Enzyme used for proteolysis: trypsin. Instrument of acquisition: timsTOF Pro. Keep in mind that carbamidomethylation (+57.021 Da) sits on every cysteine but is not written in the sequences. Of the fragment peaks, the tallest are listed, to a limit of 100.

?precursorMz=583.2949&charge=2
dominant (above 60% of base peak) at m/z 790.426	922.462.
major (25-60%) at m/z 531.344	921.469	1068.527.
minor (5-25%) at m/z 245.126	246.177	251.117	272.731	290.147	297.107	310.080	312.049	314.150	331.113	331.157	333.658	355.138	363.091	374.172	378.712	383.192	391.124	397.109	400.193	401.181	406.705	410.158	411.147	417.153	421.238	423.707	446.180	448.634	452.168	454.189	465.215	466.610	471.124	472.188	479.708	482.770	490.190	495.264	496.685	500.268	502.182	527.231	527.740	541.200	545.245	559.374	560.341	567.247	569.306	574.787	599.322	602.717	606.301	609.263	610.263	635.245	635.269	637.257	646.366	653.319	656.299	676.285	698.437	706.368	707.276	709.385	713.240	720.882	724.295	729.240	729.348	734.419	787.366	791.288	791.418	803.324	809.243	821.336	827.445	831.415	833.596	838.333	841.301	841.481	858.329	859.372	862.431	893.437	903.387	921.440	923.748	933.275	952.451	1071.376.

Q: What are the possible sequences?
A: PFMGSDVSVVK (high)

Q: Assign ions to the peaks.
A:
790.426	y8
921.469	y9
1068.527	y10
531.344	y5
391.124	MGSD internal
803.324	b8-H2O
821.336	b8
574.787	p-NH3++
245.126	b2
635.245	b6
646.366	y6
246.177	y2

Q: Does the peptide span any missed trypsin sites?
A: No site was missed.

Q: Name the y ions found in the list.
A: y2, y5, y6, y8, y9 and y10.